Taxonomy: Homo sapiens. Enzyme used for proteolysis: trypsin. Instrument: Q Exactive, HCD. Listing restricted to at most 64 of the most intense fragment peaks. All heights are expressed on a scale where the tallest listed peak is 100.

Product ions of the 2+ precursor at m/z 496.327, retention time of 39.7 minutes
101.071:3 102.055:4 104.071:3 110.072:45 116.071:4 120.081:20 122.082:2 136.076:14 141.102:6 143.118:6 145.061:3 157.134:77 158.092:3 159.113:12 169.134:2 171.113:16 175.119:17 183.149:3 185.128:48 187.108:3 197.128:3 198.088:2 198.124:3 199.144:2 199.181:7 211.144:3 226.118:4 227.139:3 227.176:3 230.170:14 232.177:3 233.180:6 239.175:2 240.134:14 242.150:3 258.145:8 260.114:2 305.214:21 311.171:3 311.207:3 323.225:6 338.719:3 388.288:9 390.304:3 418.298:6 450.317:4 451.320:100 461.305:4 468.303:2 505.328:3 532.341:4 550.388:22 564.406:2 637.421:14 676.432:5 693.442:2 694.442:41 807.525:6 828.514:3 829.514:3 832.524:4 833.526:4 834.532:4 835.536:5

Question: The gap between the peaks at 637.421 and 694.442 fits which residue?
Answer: The spacing of 57.021 matches glycine (G), whose residue mass is 57.021.

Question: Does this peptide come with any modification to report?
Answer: Yes, as follows: a TMTpro tag on K7.

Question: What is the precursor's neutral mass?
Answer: That works out to 990.639 Da: (m/z − 1.00728) × 2.

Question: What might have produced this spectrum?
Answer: {"ALLGSVK(+304.21)": 0.98}

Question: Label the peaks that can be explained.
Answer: 451.320 = y_1 +K(+304.21); 550.388 = y_2 +V; 637.421 = y_3 +S; 694.442 = y_4 +G; 807.525 = y_5 +L; 185.128 = b_2 +AL; 676.432 = y_4-H2O; 338.719 = y_4-H2O 2+; 157.134 = a_2; 143.118 = internal LG-CO; 145.061 = internal GS; 159.113 = internal SV-CO; 171.113 = internal LG; 187.108 = internal SV; 199.181 = internal LL-CO; 227.176 = internal LL; 240.134 = internal LGS-H2O; 258.145 = internal LGS; 305.214 = whole tag

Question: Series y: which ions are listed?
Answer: y1, y2, y3, y4 and y5.